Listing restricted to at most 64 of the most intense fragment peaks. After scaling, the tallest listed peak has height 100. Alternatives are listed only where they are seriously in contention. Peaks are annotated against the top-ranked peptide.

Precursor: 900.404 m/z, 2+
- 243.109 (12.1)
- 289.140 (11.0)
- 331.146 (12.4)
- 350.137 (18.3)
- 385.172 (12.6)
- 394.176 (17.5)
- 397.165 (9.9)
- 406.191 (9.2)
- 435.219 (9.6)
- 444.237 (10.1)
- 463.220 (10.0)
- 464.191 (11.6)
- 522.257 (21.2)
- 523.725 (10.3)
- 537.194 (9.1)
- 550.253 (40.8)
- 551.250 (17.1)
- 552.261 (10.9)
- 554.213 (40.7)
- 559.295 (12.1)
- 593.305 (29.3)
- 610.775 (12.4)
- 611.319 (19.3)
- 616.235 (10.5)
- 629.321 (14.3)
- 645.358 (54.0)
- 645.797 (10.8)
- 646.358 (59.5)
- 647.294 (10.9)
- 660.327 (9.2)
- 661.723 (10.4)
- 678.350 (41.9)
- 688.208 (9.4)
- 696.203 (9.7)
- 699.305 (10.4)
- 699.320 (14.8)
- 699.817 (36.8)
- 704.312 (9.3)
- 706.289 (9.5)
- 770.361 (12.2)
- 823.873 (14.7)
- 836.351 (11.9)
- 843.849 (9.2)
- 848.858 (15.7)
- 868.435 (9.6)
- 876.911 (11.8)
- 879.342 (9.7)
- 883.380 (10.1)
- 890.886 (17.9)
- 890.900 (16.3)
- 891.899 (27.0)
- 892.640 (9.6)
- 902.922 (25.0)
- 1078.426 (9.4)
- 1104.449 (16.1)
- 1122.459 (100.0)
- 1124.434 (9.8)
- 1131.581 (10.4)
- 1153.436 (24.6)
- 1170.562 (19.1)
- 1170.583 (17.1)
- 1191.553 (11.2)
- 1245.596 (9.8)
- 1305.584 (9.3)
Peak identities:
mz,ion
394.18,y3
554.21,y4
1122.46,y9
699.32,y11(2+)
843.85,y14(2+)
550.25,b5
678.35,b6
1131.58,b10
879.34,y7-NH3
1104.45,y9-H2O
385.17,b4-H2O
660.33,b6-H2O
522.26,a5
891.90,p-NH3(2+)
350.14,int SDF
Ranked matches:
#1 LSSDFKPENIDC[Carbamidomethyl]SC[Carbamidomethyl]K (prob. 80%)
#2 LSSDFKPENLDC[Carbamidomethyl]SC[Carbamidomethyl]K (prob. 15%)
The I/L forms fit the peaks equally well.
Observed mass: 1798.793 Da

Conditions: Species sampled: Adineta vaga. Conditions of this sample: material: whole animal soluble protein extract. The digestion used trypsin. Instrument | timsTOF Pro.